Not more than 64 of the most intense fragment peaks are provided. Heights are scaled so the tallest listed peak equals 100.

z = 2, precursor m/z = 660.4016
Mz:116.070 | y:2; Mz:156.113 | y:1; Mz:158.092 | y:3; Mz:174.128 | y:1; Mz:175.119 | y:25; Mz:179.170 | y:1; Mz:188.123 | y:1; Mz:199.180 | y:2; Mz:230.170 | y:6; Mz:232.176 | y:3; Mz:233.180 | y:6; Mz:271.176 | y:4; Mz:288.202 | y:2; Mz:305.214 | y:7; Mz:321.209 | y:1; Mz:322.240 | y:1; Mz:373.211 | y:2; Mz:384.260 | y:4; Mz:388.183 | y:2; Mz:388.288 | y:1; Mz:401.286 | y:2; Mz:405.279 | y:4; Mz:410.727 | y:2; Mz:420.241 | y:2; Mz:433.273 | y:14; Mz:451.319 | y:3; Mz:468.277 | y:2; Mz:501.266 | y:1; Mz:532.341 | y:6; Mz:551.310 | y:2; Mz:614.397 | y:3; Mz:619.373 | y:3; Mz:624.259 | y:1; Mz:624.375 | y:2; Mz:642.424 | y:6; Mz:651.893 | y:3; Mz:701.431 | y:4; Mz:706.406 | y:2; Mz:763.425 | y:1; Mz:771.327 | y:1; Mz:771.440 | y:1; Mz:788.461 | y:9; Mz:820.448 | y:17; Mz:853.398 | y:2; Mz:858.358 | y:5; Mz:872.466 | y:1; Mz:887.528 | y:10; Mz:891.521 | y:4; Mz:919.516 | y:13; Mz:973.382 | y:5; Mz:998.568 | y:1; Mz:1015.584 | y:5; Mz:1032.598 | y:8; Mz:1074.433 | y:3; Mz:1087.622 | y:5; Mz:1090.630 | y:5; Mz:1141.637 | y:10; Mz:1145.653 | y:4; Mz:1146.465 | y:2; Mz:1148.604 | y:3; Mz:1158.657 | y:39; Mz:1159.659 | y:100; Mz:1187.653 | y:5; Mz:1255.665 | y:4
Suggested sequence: (+304.21)-QVSSGGVLLR - 0.99
Modifications: a TMTpro tag on the N-terminus
Chemical formula: C51[13C]7H103N15[15N]2O17
Theoretical neutral mass: 1318.7893 Da
Intensity explained: 37%
Cleavages seen: 9 of 9
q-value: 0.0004
Measured neutral mass: 1318.789 Da
Stretches of unproven order: none
Ions assigned:
158.092: y1-NH3
175.119: y1
271.176: y2-NH3
288.202: y2
305.214: whole tag
384.260: y3-NH3
401.286: y3
405.279: a1
433.273: b1
532.341: b2
614.397: y6
619.373: b3
651.893: parent-NH3^2+
701.431: y7
706.406: b4
763.425: b5
771.440: y8-NH3
788.461: y8
820.448: b6
887.528: y9
891.521: a7
919.516: b7
1032.598: b8

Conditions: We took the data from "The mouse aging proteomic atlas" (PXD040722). Species sampled: Mus musculus. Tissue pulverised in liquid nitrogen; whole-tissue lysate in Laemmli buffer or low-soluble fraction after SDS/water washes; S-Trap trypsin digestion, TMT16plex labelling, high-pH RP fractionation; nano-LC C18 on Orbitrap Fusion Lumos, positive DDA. Conditions of this sample: strain: C57BL/6J; genotype: wild type; mixed in run: ages 6, 15, 24 and 30 months. The proteins were cleaved with trypsin. Instrument for these spectra: Orbitrap Fusion Lumos.